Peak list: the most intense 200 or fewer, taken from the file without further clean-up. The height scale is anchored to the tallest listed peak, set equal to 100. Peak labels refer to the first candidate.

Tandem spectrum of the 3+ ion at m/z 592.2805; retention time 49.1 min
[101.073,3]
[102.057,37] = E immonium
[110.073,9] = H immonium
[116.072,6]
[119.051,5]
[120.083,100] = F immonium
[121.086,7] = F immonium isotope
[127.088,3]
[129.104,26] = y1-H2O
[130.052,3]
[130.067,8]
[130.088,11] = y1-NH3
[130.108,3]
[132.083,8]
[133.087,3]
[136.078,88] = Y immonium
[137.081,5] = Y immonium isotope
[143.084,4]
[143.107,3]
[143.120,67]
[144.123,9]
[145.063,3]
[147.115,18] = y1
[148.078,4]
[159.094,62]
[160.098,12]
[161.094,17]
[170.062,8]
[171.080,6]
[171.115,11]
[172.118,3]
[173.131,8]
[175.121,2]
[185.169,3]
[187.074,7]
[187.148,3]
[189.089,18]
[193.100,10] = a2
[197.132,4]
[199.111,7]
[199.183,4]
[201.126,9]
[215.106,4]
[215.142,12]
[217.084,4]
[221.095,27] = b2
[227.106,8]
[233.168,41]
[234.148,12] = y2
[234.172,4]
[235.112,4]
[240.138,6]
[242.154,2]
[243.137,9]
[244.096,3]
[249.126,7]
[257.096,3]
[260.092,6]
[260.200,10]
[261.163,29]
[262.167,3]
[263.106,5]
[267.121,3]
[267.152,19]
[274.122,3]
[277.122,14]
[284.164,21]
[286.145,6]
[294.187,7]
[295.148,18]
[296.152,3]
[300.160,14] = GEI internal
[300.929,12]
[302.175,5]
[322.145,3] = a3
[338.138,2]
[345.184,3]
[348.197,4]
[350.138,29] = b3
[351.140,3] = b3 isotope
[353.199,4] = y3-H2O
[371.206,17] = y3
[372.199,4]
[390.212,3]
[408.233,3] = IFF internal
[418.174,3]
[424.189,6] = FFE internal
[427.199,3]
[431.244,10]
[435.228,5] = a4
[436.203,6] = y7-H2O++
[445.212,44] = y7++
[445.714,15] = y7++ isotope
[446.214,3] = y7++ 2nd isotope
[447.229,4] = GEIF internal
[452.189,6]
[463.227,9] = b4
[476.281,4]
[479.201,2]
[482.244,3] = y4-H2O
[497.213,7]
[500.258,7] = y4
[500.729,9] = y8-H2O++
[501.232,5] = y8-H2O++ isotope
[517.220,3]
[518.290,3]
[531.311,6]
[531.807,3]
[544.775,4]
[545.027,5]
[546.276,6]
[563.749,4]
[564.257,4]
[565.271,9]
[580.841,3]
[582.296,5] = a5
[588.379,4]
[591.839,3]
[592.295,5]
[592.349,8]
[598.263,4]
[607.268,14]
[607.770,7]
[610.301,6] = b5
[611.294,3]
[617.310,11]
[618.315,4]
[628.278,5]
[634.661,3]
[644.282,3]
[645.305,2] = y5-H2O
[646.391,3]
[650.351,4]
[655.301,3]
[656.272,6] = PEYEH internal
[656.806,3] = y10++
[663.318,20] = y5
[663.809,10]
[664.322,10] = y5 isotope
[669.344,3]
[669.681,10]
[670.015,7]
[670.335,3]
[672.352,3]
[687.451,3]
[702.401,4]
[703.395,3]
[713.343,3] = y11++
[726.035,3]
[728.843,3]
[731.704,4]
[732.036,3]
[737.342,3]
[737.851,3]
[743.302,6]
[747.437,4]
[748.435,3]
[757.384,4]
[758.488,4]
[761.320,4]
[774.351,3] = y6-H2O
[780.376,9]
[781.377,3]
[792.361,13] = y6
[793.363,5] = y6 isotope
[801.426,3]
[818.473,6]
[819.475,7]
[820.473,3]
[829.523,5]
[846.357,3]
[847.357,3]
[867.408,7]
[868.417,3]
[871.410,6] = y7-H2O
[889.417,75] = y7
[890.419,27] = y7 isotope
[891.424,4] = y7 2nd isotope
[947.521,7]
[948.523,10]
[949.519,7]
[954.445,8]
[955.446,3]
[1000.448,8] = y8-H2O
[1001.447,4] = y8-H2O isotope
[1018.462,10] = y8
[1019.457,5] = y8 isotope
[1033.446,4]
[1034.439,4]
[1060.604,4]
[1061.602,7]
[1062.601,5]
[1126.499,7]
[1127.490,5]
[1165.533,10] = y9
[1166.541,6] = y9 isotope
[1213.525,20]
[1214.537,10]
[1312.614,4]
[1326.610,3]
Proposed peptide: YGEIFFEPEYEHSK
Posterior probability: 99%
Chemical formula: C84H111N17O26; Monoisotopic mass: 1773.7886 Da; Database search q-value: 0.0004; Source protein: Glycine--tRNA ligase alpha subunit (glyQ, A0AAW9JWU7); Protein positions: 189-202; Protein's organism: Carnobacterium maltaromaticum; Residues whose order the peaks leave open: Y1-G2
Apparently also in the isolation window: GIWSEEKENEVIEATKEEIK (4+), giving b2 171.12, y2 260.20, y4 518.29, y6 747.44, y7 818.47, y8 947.52, y9 1060.60

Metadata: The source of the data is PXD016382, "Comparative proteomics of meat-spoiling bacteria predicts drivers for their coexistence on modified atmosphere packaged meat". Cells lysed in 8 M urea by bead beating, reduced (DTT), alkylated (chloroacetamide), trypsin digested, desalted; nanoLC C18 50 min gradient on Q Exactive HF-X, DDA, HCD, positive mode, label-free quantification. Conditions of this sample: material: bacterial cells; medium: meat simulation medium; time: exponential growth phase. The peptides come from proteins digested with trypsin. Peptides were fragmented with HCD and the spectra were recorded on Q Exactive HF-X.